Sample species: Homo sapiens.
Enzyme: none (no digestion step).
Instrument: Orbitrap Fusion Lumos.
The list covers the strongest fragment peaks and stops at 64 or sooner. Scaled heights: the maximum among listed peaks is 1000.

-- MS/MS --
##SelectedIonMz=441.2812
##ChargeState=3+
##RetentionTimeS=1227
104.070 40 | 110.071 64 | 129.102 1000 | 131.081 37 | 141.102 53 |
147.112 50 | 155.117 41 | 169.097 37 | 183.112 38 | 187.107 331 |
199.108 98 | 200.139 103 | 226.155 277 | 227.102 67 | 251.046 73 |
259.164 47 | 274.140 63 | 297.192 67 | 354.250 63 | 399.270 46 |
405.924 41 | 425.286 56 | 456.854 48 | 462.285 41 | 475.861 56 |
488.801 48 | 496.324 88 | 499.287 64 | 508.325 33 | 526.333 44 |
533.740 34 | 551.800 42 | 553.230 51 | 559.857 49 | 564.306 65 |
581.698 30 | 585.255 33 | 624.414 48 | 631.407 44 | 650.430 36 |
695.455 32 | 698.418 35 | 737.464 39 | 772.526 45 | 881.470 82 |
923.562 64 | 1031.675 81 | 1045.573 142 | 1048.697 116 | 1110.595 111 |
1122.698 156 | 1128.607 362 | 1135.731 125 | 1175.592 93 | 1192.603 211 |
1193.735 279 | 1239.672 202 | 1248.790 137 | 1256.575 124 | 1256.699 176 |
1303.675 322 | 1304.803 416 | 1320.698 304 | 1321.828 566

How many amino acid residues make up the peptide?
13 residues.

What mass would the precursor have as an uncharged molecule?
By the relation M = (m/z − 1.00728) × 3, M is 1320.822 Da.

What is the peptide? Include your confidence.
KAAKPKKAPKSPA
Chance of being right: 99%
Also possible: nothing close

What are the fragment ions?
mz,ion
169.097,y2-H2O+
183.112,b2-NH3+
187.107,y2+
200.139,b2+
274.140,y3+
297.192,internal AKP
354.250,internal KPK
399.270,b4+
425.286,internal AKPK
462.285,y9++
496.324,b5+
499.287,y5+
526.333,y10++
559.857,b11-NH3++
624.414,b6+
650.430,internal PKKAPK
698.418,y7+
923.562,y9+
1031.675,b10-NH3+
1048.697,b10+
1122.698,y11+
1135.731,b11+
1193.735,y12+
1321.828,precursor+

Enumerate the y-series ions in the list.
y2, y3, y5, y7, y9, y10, y11 and y12.